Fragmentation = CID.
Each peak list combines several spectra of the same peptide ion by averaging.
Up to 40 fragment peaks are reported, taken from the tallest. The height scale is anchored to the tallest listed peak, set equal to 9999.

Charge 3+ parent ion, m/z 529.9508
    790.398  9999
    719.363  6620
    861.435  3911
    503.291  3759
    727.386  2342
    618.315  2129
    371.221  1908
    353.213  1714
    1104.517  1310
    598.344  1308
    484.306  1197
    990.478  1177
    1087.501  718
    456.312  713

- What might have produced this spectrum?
  IVSAINEAATDWGLK (prob. 99%)

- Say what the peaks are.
  503.29 is y4, 618.32 is y5, 719.36 is y6, 790.40 is y7, 861.44 is y8, 990.48 is y9, 1104.52 is y10, 371.22 is b4, 484.31 is b5, 598.34 is b6, 727.39 is b7, 353.21 is b4-H2O, 456.31 is a5

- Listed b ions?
  b4, b5, b6 and b7.

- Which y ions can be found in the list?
  y4, y5, y6, y7, y8, y9 and y10.